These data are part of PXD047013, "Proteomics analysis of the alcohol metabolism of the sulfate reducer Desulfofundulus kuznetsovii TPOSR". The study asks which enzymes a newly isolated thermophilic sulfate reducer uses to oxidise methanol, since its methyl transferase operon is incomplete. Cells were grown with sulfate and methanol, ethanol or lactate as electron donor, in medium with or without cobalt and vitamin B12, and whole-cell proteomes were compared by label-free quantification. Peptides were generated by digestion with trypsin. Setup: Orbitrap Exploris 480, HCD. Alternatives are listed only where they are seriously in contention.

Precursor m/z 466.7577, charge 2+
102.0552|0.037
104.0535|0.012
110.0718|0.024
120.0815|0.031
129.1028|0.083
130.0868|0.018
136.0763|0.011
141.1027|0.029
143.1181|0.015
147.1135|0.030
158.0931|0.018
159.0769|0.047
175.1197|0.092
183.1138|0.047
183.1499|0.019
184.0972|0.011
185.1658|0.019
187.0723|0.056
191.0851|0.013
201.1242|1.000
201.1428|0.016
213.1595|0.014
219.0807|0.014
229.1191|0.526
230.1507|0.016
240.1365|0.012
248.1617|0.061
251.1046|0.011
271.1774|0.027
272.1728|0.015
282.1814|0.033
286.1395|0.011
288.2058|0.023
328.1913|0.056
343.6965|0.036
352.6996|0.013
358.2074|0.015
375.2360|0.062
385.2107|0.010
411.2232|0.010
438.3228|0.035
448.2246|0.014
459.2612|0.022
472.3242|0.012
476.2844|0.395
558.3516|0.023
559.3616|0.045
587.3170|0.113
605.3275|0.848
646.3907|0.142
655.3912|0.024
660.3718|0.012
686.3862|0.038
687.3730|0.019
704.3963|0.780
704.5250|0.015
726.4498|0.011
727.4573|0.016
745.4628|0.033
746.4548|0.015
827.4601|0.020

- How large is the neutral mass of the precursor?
  From (m/z − 1.00728) × 2 we get 931.501 Da.

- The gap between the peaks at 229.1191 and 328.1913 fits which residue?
  The difference is 99.0722, which corresponds to valine (V), residue mass 99.0684.

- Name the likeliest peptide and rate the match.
  DLVETSIR
Posterior probability: 0.99

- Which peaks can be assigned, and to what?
  102.0552 is Imm-E | 158.0931 is y1-NH3 | 175.1197 is y1 | 185.1658 is int. LV-CO | 201.1242 is a2 | 213.1595 is int. LV | 229.1191 is b2 | 271.1774 is y2-NH3 | 288.2058 is y2 | 328.1913 is b3 | 343.6965 is y6-H2O++ | 352.6996 is y6++ | 358.2074 is y3-NH3 | 375.2360 is y3 | 459.2612 is y4-NH3 | 476.2844 is y4 | 587.3170 is y5-H2O | 605.3275 is y5 | 686.3862 is y6-H2O | 687.3730 is y6-NH3 | 704.3963 is y6

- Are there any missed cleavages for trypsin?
  The peptide contains none.

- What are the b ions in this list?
  b2 and b3.

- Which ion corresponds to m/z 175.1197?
  The peak at m/z 175.1197 is the ion y1, which here means the last residue (R), charge 1+.